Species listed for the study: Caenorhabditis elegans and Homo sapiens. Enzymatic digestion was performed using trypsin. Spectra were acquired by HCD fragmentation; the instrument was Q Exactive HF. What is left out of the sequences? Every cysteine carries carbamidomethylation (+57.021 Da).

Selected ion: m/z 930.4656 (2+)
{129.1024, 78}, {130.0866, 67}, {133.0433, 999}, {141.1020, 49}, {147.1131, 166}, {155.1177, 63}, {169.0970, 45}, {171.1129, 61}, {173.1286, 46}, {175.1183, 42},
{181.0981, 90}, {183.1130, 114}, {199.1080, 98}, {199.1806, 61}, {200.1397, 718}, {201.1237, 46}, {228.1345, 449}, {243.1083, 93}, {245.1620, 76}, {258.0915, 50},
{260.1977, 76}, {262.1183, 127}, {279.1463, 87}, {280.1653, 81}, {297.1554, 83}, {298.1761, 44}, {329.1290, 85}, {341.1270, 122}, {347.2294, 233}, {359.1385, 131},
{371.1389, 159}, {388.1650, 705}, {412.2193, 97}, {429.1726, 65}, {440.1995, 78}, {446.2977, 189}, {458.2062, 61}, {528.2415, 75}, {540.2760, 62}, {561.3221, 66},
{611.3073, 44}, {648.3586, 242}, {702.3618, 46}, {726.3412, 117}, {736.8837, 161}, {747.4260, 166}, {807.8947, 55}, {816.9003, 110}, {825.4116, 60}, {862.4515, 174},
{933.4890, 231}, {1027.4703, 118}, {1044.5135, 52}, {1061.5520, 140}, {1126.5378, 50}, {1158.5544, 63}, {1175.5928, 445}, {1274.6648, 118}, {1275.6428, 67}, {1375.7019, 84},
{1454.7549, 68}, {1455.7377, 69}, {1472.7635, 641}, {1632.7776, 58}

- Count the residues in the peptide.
  The peptide has 17 residues.

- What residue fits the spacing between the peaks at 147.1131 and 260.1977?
  The gap equals 113.0846 and corresponds to leucine or isoleucine (L/I), which has a residue mass of 113.0841.

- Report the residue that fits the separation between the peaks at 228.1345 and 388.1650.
  Observed 160.0305, residue mass 160.0306, matched to cysteine (C) with carbamidomethylation.

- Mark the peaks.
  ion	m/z
y_1	147.11
y_2	260.20
y_3	347.23
y_4	446.30
y_5	561.32
y_6	648.36
y_7	747.43
y_8	862.45
y_9	933.49
y_10	1061.55
y_11	1175.59
y_12	1274.66
y_13	1375.70
y_14	1472.76
y_14^2	736.88
y_15	1632.78
y_15^2	816.90
b_2	228.13
b_3	388.17
y_1-H2O	129.10
y_1-NH3	130.09
y_10-NH3	1044.51
y_14-H2O	1454.75
y_14-NH3	1455.74
y_15-H2O^2	807.89
b_3-NH3	371.14
a_2	200.14
internal PT-CO	171.11
internal TV-CO	173.13
internal PT-H2O	181.10
internal TV-H2O	183.11
internal PT	199.11
internal TV	201.12
internal NQ	243.11
internal CP	258.09
internal PTV-H2O	280.17
internal PTV	298.18
internal CPT-H2O	341.13
internal CPT	359.14
internal PTVN	412.22
internal NQAD	429.17
internal CPTV	458.21
internal PTVNQ	540.28
C(cam) immonium	133.04

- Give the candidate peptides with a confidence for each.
  1. NLCPTVNQADVSDVSIK | firm, 99%

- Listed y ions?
  y1, y2, y3, y4, y5, y6, y7, y8, y9, y10, y11, y12, y13, y14 and y15.

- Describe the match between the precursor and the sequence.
  Calculation gives m/z 930.4620, hence an error of +3.9 ppm.

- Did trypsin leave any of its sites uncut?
  No site was missed.

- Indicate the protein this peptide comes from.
  Major sperm protein (CELE_F21H7.5, O45386, Caenorhabditis elegans), residues 147 to 163.